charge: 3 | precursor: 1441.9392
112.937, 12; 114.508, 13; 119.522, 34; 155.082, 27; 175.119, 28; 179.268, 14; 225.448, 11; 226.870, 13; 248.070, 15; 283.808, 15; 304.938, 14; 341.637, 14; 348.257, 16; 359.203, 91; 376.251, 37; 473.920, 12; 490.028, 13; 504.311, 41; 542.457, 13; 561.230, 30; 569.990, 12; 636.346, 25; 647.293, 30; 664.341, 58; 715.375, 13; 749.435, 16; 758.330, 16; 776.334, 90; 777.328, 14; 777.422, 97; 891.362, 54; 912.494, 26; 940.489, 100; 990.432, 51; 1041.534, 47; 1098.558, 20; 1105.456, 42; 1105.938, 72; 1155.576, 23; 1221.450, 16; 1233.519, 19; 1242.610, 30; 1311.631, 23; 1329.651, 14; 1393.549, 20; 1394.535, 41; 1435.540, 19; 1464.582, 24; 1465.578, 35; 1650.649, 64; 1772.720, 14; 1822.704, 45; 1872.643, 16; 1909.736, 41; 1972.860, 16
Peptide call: [TMTpro]-AQC[Carbamidomethyl]IYTGGSSYTC[Carbamidomethyl]SC[Carbamidomethyl]LPGFSGDGQ[Deamidated]AC[Carbamidomethyl]QDVDEC[Carbamidomethyl]QPSR (confidence 90%); alternatively [TMTpro]-AQC[Carbamidomethyl]IYTGGSSYTC[Carbamidomethyl]SC[Carbamidomethyl]LPGFSGDGQAC[Carbamidomethyl]Q[Deamidated]DVDEC[Carbamidomethyl]QPSR (confidence 10%)
The fragments leave the site open.
Modifications: a TMTpro tag on the N-terminus, carbamidomethylation on C3, carbamidomethylation on C13, carbamidomethylation on C15, deamidation on Q24, carbamidomethylation on C26 and carbamidomethylation on C32
Calculated monoisotopic mass: 4322.7880 Da
Matched intensity: 80%
Bond coverage: 24 of 35
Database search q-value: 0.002
Protein: Nidogen-1 (NID1, P14543)
Position in protein: 775-810
Species: Homo sapiens
Order not fixed by the main ion series: Y11-L16, P17-F19, G21-D22, G23-Q24, C32-Q33, P34-S35
Fragment annotation (best match):
mz,ion
940.489,b5
777.422,b4
359.203,y3
776.334,y6
1105.938,y20++
1650.649,y14
664.341,b3
891.362,y7
990.432,y8
1041.534,b6
1822.704,y16
1105.456,y9
504.311,b2
1909.736,y17
376.251,b1
1465.578,y12 isotope
647.293,y5
561.230,int PGFSGD
1242.610,b9
175.119,y1
155.082,int PG
912.494,a5
636.346,a3
1464.582,y12
1155.576,b8
1311.631,b10-H2O
1098.558,b7
1393.549,y11
1233.519,y10
749.435,a4
758.330,y6-H2O
348.257,a1
248.070,int C[Carbamidomethyl]S
1329.651,b10

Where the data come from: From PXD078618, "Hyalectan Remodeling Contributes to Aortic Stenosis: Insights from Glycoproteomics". The specimen is from Homo sapiens. Proteins were proteolysed with trypsin. Fragmentation: HCD; instrument: Orbitrap Ascend.